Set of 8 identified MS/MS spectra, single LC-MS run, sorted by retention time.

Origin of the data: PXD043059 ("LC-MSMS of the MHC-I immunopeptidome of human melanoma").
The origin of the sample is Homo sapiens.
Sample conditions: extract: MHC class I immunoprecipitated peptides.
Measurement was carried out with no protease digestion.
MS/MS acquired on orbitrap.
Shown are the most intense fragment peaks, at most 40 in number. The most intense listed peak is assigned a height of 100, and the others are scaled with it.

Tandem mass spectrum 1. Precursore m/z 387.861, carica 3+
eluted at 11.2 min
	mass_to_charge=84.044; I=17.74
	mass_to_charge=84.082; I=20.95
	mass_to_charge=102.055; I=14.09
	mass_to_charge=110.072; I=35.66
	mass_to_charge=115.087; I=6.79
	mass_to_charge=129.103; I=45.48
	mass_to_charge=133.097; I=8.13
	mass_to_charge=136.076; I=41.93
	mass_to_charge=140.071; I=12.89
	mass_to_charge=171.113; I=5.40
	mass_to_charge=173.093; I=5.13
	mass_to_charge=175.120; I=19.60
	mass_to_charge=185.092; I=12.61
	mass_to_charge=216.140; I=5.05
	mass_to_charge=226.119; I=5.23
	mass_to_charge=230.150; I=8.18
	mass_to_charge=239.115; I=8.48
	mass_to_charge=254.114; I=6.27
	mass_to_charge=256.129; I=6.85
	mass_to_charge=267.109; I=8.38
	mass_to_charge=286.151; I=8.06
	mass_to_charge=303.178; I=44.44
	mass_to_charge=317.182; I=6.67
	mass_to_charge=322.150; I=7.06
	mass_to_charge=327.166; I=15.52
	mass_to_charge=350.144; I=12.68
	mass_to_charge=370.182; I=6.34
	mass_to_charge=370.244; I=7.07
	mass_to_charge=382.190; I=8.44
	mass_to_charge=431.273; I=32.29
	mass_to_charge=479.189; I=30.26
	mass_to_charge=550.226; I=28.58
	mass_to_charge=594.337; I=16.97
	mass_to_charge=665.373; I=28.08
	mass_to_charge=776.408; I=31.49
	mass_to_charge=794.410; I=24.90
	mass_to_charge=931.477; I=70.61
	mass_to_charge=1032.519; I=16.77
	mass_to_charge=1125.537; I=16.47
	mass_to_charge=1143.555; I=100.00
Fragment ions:
175.12  y_1+ +R
303.18  y_2+ +Q
431.27  y_3+ +K
216.14  y_3++
594.34  y_4+ +Y
665.37  y_5+ +A
794.41  y_6+ +E
931.48  y_7+ +H
1032.52  y_8+ +T
286.15  y_2-NH3+
776.41  y_6-H2O+
350.14  b_3-H2O+
479.19  b_4-H2O+
550.23  b_5-H2O+
102.06  a_1+
239.12  internal-TH
267.11  internal-HE
84.04  imm E-H2O
84.08  imm K-NH3
110.07  imm H
136.08  imm Y
Interpretation: ETHEAYKQR (0.99)
Modifications: none; Protein's organism: Homo sapiens

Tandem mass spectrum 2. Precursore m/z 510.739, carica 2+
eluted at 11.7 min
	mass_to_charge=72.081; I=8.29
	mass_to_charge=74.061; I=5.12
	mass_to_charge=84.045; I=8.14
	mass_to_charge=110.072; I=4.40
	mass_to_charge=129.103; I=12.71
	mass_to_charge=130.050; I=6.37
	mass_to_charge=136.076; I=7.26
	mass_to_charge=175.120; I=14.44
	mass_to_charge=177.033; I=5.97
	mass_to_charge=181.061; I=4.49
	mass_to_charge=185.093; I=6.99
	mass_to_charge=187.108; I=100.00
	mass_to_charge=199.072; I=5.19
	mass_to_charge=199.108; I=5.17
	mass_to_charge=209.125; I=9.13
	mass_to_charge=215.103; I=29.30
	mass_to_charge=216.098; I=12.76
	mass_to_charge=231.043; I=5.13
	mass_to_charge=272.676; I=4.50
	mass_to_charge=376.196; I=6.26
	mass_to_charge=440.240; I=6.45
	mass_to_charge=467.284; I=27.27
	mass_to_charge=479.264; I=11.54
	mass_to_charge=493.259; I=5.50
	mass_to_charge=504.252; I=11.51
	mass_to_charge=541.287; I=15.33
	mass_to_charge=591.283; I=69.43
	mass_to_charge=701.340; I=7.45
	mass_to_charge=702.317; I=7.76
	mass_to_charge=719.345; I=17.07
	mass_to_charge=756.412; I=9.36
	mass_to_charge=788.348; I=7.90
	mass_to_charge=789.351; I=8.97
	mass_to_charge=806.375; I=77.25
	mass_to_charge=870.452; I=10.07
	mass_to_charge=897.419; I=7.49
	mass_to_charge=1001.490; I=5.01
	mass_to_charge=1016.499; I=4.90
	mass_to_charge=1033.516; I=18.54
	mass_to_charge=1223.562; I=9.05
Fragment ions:
175.12  y_1+ +R
376.20  y_3+ +NS
504.25  y_4+ +Q
591.28  y_5+ +S
719.35  y_6+ +Q
806.38  y_7+ +S
215.10  b_2+ +DV
701.34  y_6-H2O+
702.32  y_6-NH3+
789.35  y_7-NH3+
187.11  a_2+
216.10  internal-SQ
72.08  imm V
84.05  imm Q-NH3
Interpretation: DVSQSQNSR (0.99)
Modifications: none; Protein's organism: Homo sapiens

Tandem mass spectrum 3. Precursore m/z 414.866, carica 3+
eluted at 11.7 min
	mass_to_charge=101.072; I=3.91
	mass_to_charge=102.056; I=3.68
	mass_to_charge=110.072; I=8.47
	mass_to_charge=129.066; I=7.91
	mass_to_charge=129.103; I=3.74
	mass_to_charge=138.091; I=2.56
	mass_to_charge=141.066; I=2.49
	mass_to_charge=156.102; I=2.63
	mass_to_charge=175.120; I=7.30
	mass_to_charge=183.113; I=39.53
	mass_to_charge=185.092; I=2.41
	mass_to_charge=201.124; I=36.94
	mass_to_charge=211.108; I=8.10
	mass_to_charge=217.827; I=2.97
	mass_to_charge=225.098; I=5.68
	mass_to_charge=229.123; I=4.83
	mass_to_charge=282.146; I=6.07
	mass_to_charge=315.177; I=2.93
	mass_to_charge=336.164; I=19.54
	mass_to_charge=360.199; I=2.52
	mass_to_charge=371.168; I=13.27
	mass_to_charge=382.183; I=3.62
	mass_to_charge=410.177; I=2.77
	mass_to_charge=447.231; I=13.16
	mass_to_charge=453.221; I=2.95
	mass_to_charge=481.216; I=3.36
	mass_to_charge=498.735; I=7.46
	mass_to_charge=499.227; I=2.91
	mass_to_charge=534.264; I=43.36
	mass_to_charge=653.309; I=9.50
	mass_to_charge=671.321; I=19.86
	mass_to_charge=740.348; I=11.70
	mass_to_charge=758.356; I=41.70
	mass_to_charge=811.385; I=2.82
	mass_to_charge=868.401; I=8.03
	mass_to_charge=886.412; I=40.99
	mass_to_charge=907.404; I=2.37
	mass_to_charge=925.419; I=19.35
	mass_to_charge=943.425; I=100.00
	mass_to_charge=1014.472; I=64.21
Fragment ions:
175.12  y_1+ +R
360.20  y_3+ +GQ
447.23  y_4+ +S
534.26  y_5+ +S
671.32  y_6+ +H
336.16  y_6++
758.36  y_7+ +S
886.41  y_9+ +GA
943.43  y_10+ +G
1014.47  y_11+ +A
653.31  y_6-H2O+
740.35  y_7-H2O+
371.17  y_7-NH3++
811.39  y_8-H2O+
868.40  y_9-H2O+
925.42  y_10-H2O+
498.74  y_11-H2O++
499.23  y_11-NH3++
211.11  b_2-H2O+
282.15  b_3-H2O+
102.06  a_1+
201.12  a_2+
129.07  internal-AG
225.10  internal-SH
101.07  imm Q
110.07  imm H
Interpretation: EVAGGASHSSGQR (0.99)
Modifications: none; Protein's organism: Homo sapiens

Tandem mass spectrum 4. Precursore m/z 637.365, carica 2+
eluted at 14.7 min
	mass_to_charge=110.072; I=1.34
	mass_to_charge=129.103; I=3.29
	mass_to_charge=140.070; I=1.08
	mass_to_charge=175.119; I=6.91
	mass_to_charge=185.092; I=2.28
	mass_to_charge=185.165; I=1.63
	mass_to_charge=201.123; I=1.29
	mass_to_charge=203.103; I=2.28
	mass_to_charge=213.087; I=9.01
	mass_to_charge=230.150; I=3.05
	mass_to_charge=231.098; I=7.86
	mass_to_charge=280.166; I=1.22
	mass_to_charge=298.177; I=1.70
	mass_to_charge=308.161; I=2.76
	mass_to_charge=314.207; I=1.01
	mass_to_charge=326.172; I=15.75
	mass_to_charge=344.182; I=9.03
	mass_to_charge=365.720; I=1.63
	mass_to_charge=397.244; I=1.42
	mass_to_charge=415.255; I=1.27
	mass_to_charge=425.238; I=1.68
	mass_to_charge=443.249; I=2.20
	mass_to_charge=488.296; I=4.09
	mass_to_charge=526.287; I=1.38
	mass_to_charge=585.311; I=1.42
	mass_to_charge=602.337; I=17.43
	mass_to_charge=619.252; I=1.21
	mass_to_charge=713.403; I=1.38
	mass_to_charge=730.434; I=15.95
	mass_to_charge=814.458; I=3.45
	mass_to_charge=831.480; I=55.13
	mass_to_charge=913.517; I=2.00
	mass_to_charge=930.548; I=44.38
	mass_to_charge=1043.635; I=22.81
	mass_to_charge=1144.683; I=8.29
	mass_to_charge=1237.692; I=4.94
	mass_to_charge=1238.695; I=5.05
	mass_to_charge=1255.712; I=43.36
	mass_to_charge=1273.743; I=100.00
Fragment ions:
175.12  y_1+ +R
488.30  y_4+ +GQK
602.34  y_5+ +N
730.43  y_6+ +K
365.72  y_6++
831.48  y_7+ +T
930.55  y_8+ +V
1043.64  y_9+ +I
1144.68  y_10+ +T
231.10  b_2+ +ET
344.18  b_3+ +I
443.25  b_4+ +V
585.31  y_5-NH3+
713.40  y_6-NH3+
814.46  y_7-NH3+
913.52  y_8-NH3+
213.09  b_2-H2O+
326.17  b_3-H2O+
425.24  b_4-H2O+
526.29  b_5-H2O+
203.10  a_2+
415.26  a_4+
201.12  internal-VT
230.15  internal-TK
314.21  internal-TIV
Interpretation: ETIVTKNGQKR (0.99)
Modifications: none; Protein's organism: Homo sapiens

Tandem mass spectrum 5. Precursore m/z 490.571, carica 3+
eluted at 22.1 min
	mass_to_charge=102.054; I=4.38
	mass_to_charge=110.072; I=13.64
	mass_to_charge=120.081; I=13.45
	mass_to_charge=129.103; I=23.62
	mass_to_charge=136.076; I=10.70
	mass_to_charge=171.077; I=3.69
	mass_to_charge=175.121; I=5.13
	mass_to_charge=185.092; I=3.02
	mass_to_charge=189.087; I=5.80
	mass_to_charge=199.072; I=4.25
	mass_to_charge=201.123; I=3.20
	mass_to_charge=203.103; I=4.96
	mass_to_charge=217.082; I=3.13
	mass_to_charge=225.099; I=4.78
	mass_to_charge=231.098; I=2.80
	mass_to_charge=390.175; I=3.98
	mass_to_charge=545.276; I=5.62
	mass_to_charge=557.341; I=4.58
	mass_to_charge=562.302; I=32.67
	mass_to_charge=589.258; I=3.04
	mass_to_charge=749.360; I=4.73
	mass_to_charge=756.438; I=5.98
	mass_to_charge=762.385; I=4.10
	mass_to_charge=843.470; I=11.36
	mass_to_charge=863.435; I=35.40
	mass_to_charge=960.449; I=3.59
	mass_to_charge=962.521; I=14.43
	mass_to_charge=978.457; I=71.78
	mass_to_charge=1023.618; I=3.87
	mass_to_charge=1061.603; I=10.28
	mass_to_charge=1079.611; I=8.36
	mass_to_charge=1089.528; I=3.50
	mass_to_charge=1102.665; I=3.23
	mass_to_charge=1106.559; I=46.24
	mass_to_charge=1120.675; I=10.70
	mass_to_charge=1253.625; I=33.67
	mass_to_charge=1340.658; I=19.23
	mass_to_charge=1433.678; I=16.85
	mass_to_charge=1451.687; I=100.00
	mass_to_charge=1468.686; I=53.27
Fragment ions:
175.12  y_1+ +R
562.30  y_5+
762.39  y_7+ +AE
863.44  y_8+ +T
978.46  y_9+ +D
1106.56  y_10+ +K
1253.63  y_11+ +F
1340.66  y_12+ +S
217.08  b_2+ +ES
545.28  y_5-NH3+
960.45  y_9-H2O+
1089.53  y_10-NH3+
199.07  b_2-H2O+
589.26  b_5-H2O+
102.05  a_1+
189.09  a_2+
120.08  imm F
Interpretation: ESFKDTAESRSGR (0.99)
Modifications: none; Protein's organism: Homo sapiens

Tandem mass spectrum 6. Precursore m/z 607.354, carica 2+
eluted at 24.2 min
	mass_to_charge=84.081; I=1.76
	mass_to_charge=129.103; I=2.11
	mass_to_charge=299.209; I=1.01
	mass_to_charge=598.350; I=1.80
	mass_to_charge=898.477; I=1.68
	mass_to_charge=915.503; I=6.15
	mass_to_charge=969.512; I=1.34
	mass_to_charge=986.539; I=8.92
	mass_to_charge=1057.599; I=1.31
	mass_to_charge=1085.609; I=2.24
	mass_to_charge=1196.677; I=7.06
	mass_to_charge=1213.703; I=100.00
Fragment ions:
915.50  y_8+
986.54  y_9+ +A
1085.61  y_10+ +V
299.21  b_3+ +KVA
898.48  y_8-NH3+
969.51  y_9-NH3+
598.35  precursor-H2O++
1213.70  precursor+
84.08  imm K-NH3
Interpretation: KVAPSELARSR (0.90)
Modifications: none; Protein's organism: Homo sapiens

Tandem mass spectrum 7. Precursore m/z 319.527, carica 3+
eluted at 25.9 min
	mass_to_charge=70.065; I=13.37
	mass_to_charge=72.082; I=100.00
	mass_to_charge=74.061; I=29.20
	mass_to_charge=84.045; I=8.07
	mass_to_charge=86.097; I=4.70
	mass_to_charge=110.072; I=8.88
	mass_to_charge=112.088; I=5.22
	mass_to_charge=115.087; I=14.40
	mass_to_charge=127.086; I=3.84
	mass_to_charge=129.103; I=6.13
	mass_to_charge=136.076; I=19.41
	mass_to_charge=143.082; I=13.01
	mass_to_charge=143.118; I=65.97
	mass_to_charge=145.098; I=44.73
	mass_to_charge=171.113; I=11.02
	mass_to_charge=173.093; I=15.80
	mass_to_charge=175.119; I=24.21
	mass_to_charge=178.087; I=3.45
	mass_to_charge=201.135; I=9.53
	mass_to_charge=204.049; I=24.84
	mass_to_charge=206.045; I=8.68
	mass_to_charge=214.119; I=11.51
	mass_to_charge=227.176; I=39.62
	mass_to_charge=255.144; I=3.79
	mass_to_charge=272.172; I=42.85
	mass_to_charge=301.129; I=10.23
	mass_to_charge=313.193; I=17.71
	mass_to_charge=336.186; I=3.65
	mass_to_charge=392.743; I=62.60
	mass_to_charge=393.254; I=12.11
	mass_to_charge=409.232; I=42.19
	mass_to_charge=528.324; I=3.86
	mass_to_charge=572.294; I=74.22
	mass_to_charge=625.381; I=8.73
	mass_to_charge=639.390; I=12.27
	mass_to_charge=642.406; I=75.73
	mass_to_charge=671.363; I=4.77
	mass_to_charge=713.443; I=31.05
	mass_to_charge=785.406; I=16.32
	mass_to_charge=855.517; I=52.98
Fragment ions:
175.12  y_1+ +R
642.41  y_5+
713.44  y_6+ +A
392.74  y_7++ +A
855.52  y_8+ +A
173.09  b_2+ +TA
528.32  y_4-NH3+
625.38  y_5-NH3+
313.19  y_5-NH3++
74.06  a_1+
145.10  a_2+
115.09  internal-AA-CO
143.08  internal-AA
214.12  internal-AAA
70.07  imm P
86.10  imm L/I
112.09  imm R-NH3
Interpretation: TAAAPTLRR (0.99)
Modifications: none; Protein's organism: Homo sapiens

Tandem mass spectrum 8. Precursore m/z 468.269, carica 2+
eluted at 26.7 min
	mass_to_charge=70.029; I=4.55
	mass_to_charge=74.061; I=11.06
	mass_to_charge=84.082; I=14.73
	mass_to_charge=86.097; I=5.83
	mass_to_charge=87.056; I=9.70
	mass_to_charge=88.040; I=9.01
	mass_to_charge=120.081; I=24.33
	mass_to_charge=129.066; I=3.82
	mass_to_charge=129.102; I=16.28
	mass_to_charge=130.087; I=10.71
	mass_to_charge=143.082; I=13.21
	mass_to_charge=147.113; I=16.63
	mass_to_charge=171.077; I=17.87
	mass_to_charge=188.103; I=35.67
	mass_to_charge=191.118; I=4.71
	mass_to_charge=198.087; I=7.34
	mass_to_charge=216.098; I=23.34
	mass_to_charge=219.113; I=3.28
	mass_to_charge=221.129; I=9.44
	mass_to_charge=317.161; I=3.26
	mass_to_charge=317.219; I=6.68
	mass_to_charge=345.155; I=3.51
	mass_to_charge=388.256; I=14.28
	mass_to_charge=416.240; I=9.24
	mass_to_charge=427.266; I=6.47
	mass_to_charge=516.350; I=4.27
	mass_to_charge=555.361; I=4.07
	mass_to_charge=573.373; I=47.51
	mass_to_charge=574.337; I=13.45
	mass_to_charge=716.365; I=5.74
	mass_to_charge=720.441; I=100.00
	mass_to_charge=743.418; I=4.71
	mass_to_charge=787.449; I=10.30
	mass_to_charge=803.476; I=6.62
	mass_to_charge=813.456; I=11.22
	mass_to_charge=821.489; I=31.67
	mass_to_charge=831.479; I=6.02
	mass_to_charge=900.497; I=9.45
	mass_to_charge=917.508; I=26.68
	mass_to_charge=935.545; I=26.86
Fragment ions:
147.11  y_1+ +K
317.22  y_3+ +GI
388.26  y_4+ +A
516.35  y_5+ +K
573.37  y_6+ +G
720.44  y_7+ +F
821.49  y_8+ +T
216.10  b_2+ +NT
129.10  y_1-H2O+
130.09  y_1-NH3+
803.48  y_8-H2O+
198.09  b_2-H2O+
345.16  b_3-H2O+
87.06  a_1+
188.10  a_2+
129.07  internal-AG
74.06  imm T
84.08  imm K-NH3
86.10  imm L/I
120.08  imm F
Interpretation: NTFGKAGIK (0.99)
Modifications: none; Protein's organism: Homo sapiens